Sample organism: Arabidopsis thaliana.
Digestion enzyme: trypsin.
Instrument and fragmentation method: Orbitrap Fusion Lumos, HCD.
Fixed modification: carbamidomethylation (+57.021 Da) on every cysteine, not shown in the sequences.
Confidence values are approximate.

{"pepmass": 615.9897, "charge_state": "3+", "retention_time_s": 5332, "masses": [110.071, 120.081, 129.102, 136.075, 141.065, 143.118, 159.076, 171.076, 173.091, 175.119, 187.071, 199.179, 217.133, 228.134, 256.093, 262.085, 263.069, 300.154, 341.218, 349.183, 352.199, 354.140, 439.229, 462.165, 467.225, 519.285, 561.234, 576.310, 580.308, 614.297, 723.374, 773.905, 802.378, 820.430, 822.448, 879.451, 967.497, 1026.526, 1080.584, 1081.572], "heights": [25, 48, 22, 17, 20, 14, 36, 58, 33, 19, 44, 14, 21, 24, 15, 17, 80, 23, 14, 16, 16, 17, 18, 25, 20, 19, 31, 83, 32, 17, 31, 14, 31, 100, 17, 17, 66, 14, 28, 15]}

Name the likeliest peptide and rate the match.
GELLDTHIFPFGGISSR (confidence 99%)

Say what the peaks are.
175.119 is y1, 349.183 is y3, 519.285 is y5, 576.310 is y6, 723.374 is y7, 820.430 is y8, 967.497 is y9, 1080.584 is y10, 773.905 is y14++, 187.071 is b2, 300.154 is b3, 879.451 is b8, 1026.526 is b9, 159.076 is a2, 228.134 is int(GGI), 352.199 is int(THI), 354.140 is int(DTH), 467.225 is int(LDTH), 110.071 is imm. H, 120.081 is imm. F